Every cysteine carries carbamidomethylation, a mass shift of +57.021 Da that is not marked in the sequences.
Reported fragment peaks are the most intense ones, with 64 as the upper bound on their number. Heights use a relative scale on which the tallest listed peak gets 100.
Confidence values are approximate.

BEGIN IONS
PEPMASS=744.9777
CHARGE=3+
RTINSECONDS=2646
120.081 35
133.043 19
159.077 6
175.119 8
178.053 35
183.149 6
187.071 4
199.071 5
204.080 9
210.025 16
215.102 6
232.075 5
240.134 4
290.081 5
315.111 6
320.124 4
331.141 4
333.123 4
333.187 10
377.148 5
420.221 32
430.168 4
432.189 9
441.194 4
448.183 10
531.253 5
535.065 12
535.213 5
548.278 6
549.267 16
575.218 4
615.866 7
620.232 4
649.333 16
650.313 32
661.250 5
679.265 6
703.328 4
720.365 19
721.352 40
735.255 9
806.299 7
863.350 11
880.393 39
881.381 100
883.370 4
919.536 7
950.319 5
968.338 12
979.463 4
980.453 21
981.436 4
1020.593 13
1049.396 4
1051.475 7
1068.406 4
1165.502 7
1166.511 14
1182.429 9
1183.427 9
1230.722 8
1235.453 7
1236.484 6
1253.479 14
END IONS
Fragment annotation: 175.119 -> y1 +R; 333.187 -> y3 +GT; 420.221 -> y4 +S; 549.267 -> y5 +Q(+0.98); 650.313 -> y6 +T; 721.352 -> y7 +A; 881.381 -> y8 +C; 441.194 -> y8++; 980.453 -> y9 +V; 1051.475 -> y10 +A; 1166.511 -> y11 +D; 320.124 -> b3 +DGF; 377.148 -> b4 +G; 448.183 -> b5 +A; 535.213 -> b6 +S; 679.265 -> b8 +GS; 968.338 -> b10 +CE; 1182.429 -> b12 +VD; 1253.479 -> b13 +A; 531.253 -> y5-H2O; 703.328 -> y7-H2O; 432.189 -> y8-H2O++; 430.168 -> b5-H2O; 661.250 -> b8-H2O; 950.319 -> b10-H2O; 1049.396 -> b11-H2O; 1235.453 -> b13-H2O; 159.077 -> AS internal; 187.071 -> DA internal; 204.080 -> CA-CO internal; 215.102 -> VD internal; 232.075 -> CA internal; 290.081 -> CE internal; 315.111 -> CAT-H2O internal; 331.141 -> AVC internal; 333.123 -> CAT internal; 120.081 -> imm(F); 133.043 -> imm(C(cam)); 1183.427 -> b12 isotope
Proposed sequence: DGFGASGSCEVDAVCATQ(+0.98)SGTR
Probability correct: 95%
PTMs: deamidation on Q18
Chemical formula: C87H137N27O38S2
Bonds covered: 16 of 21
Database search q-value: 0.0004
Observed mass: 2231.911 Da
Order taken from the database: D1-F3, G7-S8, C9-E10, G20-T21

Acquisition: Proteins were subjected to digestion with trypsin. The instrument in this experiment was Q Exactive; ions were fragmented by HCD.